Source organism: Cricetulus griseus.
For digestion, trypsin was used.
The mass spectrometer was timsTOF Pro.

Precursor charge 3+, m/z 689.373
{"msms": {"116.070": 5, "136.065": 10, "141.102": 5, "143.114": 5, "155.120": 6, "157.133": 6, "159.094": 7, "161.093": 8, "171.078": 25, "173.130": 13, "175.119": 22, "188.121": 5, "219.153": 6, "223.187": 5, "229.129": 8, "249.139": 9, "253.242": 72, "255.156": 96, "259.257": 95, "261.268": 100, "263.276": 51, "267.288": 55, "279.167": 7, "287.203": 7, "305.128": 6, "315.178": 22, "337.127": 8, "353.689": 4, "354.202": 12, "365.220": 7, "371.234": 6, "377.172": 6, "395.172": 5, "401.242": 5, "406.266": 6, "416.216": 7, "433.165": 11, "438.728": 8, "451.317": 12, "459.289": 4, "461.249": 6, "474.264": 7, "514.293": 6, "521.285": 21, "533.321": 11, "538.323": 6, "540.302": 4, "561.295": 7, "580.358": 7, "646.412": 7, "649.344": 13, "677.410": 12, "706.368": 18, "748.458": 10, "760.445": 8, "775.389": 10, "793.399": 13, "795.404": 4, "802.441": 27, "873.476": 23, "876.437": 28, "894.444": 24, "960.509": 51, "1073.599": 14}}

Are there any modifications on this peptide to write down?
Yes, report a TMTpro tag on the N-terminus.

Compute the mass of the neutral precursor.
2065.097 Da, which is the difference m/z − 1.00728 multiplied by 3.

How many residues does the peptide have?
A total of 17 residues.

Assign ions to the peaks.
960.509 -> y9; 876.437 -> b6-H2O; 802.441 -> y7; 894.444 -> b6; 873.476 -> y8; 175.119 -> y1; 521.285 -> b2; 706.368 -> b4; 1073.599 -> y10; 649.344 -> b3; 793.399 -> b5; 775.389 -> b5-H2O; 229.129 -> y2-NH3; 561.295 -> y5; 474.264 -> y4; 406.266 -> b1

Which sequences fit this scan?
1. [TMTpro]-TDQGSTVLSAIQSEVAR | 99%